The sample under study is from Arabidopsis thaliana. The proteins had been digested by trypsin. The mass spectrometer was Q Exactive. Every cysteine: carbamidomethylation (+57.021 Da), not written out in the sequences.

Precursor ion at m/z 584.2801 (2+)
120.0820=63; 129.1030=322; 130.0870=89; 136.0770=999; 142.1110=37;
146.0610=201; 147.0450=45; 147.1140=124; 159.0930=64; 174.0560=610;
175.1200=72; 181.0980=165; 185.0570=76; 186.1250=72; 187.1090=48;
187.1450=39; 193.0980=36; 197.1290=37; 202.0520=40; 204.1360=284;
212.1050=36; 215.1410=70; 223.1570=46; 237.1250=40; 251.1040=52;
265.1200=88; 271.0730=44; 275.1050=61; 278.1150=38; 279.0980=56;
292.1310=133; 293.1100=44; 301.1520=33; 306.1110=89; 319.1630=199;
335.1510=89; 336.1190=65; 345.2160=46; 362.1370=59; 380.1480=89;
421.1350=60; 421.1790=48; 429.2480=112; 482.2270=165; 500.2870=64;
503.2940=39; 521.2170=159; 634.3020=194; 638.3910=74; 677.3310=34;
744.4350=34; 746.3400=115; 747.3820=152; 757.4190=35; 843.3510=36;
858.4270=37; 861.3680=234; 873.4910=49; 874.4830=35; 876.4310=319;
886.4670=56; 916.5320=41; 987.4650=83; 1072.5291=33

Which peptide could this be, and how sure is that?
YQEILGECR (0.99)

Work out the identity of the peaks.
136.0770 -> Y immonium; 876.4310 -> y7+; 634.3020 -> y5+; 521.2170 -> y4+; 747.3820 -> y6+; 292.1310 -> b2+; 335.1510 -> y2+; 987.4650 -> y8-NH3+; 175.1200 -> y1+; 275.1050 -> b2-NH3+; 421.1790 -> b3+; 858.4270 -> y7-H2O+

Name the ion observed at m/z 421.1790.
The identity of the m/z 421.1790 peak is b3+: the first 3 residues (YQE), charge 1+.

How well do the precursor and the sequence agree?
Calc. m/z 584.2768, error +5.7 ppm.

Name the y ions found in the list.
y1, y2, y4, y5, y6 and y7.

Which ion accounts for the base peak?
m/z 136.0770 is due to Y immonium, that is, the immonium ion of tyrosine.